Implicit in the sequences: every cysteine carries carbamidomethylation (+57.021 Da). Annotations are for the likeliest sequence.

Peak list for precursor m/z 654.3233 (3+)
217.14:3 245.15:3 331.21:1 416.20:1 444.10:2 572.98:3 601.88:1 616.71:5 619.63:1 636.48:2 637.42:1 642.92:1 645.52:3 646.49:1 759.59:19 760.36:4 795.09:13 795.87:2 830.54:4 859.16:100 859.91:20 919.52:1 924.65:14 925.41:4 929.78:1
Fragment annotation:
m/z 759.59: y12^2
m/z 795.09: y13^2
m/z 830.54: y14^2
m/z 859.16: y15^2
m/z 572.98: y15^3
m/z 924.65: y16^2
m/z 616.71: y16^3
m/z 245.15: b2
m/z 645.52: y10-H2O^2
m/z 217.14: a2
Candidates: {"IMGAAPISEEERENMKR": 0.90}
Modifications: none
Mass error: -1.3 ppm
Explained intensity: 79%
Backbone bonds with an ion: 5 of 16
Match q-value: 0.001
Protein match: Chorismate synthase (aroC, A6QH17)
Stretches of unproven order: P6-R17

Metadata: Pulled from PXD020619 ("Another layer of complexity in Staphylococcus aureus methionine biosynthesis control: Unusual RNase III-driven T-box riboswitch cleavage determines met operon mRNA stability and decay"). The origin of the sample is Staphylococcus aureus subsp. aureus str. Newman. Sample conditions: strain: Newman; material: cells; medium: chemically defined medium without methionine; treatment: methionine addition after methionine deprivation; dose: 10 mM methionine; time: 240 min after methionine addition; method: Orbitrap Elite, label-free. The proteins had been digested by trypsin. The spectra were recorded with CID fragmentation. The fragment scans are low resolution (about ±0.5 m/z).